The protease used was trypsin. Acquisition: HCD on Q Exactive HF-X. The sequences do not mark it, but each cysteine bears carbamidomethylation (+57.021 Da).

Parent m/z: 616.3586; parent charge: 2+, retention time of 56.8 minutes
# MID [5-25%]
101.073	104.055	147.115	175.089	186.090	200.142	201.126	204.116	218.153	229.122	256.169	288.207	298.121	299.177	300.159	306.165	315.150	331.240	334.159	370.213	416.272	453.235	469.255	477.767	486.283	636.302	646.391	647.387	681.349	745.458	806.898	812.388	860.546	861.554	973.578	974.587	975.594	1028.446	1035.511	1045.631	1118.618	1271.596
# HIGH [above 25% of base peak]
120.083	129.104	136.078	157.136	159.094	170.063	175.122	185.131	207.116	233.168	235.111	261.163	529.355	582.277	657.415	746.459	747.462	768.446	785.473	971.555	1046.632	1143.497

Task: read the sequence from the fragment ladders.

From precursor m/z 616.3586 and charge 2+, the neutral mass comes to 1230.703 Da.

Start at 19.018 (water plus a proton) and follow the y series from the C-terminus:
y1 175.122: +156.104 = R
y2 288.207: +113.085 = L/I
y3 416.272: +128.065 = Q
y4 529.355: +113.083 = L/I
y5 657.415: +128.060 = Q
y6 785.473: +128.058 = Q
y7 971.555: +186.082 = W
y8 1118.618: +147.063 = F
Subtract the last y ion from the whole peptide (MH+): 113.09 = L/I

LFWQQLQIR, calculated mass 1230.687 Da, is the peptide that was matched. The ladders do not distinguish L from I.

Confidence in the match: near certain
Fragment matches: 101.073 is immonium Q, 120.083 is immonium F, 159.094 is immonium W, 175.122 is y1, 233.168 is a2, 261.163 is b2, 288.207 is y2, 370.213 is int(QQL), 416.272 is y3, 477.767 is y7-NH3 2+, 486.283 is y7 2+, 529.355 is y4, 657.415 is y5, 768.446 is y6-NH3, 785.473 is y6, 971.555 is y7, 1118.618 is y8
Apparently also in the isolation window: YALDIKDTDMVEMFR (3+, m/z 616.30): 235.111 is b2, 453.235 is y3, 582.277 is y4, 681.349 is y5, 812.388 is y6, 1035.511 is b9, 1143.497 is y9, 1271.596 is y10